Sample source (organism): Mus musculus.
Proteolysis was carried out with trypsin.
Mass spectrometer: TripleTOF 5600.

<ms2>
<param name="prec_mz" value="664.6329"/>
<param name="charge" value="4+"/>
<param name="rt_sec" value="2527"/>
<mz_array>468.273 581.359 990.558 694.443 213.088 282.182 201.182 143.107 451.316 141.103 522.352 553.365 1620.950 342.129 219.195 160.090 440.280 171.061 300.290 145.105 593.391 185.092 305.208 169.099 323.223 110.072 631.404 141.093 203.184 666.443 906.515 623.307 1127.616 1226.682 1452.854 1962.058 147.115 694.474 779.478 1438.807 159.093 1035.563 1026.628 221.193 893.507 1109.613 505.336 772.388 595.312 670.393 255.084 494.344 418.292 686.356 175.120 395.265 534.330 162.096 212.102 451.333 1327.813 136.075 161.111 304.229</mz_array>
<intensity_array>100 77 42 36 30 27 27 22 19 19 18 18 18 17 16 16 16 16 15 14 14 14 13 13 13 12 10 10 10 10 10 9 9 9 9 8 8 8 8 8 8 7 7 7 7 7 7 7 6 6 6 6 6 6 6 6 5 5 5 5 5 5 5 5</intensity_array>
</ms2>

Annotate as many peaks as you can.
451.32 y1; 522.35 y2; 593.39 y3; 779.48 y4; 893.51 y5; 990.56 y6; 1127.62 y7; 1226.68 y8; 670.39 y9(2+); 1452.85 y10; 1620.95 y12; 1962.06 y15; 468.27 b1; 581.36 b2; 694.44 b3; 906.52 b5; 1035.56 b6; 505.34 y2-NH3; 440.28 a1; 553.37 a2; 666.44 a3; 185.09 int(PD-CO); 212.10 int(PN); 213.09 int(PD); 342.13 int(PDE); 395.27 int(PAII); 110.07 imm H; 136.08 imm Y; 159.09 imm W; 305.21 intact tag

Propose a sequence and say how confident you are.
(+304.21)-YILPDEPAIIVHPNWAAK(+304.21)
Confidence in the match: 0.99